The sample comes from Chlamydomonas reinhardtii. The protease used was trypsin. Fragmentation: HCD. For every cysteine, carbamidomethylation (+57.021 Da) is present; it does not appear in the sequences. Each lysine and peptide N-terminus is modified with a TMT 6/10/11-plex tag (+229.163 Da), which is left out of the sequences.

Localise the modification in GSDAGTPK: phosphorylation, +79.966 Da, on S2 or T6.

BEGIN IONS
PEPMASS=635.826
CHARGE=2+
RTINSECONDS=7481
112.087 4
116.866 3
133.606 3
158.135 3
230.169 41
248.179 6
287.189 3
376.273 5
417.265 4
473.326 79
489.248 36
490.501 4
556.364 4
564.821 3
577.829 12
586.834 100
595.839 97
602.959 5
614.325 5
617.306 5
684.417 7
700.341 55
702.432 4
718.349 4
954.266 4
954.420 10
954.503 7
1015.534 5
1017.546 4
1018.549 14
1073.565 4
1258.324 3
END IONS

It is T6, and not S2, that fits b3 at 489.248 and b5 at 617.306. The site is T6, that is, GSDAGT(ph)PK.

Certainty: confident, 99%
Annotation: 230.169 intact tag | 287.189 b1 | 376.273 y1 | 473.326 y2 | 489.248 b3 | 556.364 y3-H3PO4 | 586.834 prec-H3PO4^2 | 617.306 b5 | 684.417 y5-H3PO4 | 700.341 b6-H3PO4